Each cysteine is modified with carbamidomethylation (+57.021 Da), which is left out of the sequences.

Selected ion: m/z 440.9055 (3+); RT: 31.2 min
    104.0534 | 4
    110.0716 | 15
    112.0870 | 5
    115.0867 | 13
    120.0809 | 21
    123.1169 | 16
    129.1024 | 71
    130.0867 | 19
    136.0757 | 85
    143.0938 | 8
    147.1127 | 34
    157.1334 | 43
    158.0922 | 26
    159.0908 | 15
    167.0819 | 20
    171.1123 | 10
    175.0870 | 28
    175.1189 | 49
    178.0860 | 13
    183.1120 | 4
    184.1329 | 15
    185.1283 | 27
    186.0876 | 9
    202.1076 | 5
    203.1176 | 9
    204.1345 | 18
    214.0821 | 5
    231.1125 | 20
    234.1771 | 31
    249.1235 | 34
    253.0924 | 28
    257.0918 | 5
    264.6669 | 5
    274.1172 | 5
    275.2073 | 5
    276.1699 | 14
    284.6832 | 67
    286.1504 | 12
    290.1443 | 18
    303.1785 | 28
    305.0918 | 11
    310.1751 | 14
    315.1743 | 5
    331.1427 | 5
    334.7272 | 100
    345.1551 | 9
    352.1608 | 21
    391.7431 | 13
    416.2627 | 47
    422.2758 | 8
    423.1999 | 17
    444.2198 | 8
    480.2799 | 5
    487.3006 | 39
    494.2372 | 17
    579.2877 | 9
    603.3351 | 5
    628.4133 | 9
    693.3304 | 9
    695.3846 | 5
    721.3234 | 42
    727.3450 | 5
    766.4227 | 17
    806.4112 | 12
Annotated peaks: 175.12: y1, 303.18: y3, 416.26: y4, 487.30: y5, 315.17: b3, 158.09: b3(2+), 444.22: b4, 721.32: b6, 286.15: y3-NH3, 352.16: b6-H2O(2+), 693.33: a6, 112.09: imm R-NH3, 136.08: imm Y
Rank 1: GTREYNIALGAR [very high]
Formula: C56H93N19O18; Calculated monoisotopic mass: 1319.6946 Da; Share of listed intensity explained: 29%; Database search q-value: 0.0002; Neutral mass: 1319.695 Da

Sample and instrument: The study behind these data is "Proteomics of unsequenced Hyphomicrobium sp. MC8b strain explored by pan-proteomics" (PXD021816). Sampled organism(s): Hyphomicrobium sp. MC8b. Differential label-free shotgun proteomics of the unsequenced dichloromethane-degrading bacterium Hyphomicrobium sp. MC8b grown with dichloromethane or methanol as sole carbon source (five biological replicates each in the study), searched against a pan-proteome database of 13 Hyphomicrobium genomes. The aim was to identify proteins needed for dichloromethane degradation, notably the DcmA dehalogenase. Experimental condition: strain: MC8b; material: cells; medium: mineral minimal medium; time: exponential phase; genome: PRJEB40967. Protease for the digest: trypsin. Spectrometer: Q Exactive HF.